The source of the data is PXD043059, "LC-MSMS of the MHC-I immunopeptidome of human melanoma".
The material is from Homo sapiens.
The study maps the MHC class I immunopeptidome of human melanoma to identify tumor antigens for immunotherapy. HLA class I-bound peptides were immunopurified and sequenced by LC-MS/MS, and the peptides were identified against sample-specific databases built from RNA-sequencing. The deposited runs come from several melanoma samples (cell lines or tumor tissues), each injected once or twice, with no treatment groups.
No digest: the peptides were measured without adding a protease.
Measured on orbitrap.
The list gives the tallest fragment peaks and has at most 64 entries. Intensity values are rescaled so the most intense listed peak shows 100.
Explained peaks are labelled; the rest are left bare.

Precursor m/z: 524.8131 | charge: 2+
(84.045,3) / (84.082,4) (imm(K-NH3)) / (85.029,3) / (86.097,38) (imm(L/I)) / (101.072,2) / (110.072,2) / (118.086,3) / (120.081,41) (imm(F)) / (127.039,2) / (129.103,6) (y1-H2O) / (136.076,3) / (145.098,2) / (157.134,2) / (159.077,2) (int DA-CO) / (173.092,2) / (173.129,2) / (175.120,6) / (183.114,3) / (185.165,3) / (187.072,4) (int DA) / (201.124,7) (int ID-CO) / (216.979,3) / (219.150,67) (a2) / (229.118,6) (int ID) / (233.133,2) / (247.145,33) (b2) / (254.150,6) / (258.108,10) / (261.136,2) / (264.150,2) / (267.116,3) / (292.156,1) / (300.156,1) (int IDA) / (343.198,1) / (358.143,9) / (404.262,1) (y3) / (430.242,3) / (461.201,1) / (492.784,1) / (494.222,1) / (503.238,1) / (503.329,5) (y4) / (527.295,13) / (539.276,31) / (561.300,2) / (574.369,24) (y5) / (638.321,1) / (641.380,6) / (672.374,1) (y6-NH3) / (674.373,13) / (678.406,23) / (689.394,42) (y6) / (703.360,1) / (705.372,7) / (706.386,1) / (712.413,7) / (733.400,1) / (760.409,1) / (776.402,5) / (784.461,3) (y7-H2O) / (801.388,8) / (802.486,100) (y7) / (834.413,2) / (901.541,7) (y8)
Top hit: FVIDAVRTK - firm
Calculated monoisotopic mass: 1047.6077 Da | Mass error: +3.8 ppm | Intensity explained: 65% | Bond coverage: 6 of 8 | Protein match: Eukaryotic translation initiation factor 3 subunit M (EIF3M, Q7L2H7) | Location: 311-319 | Order not shown by the fragments: R7-K9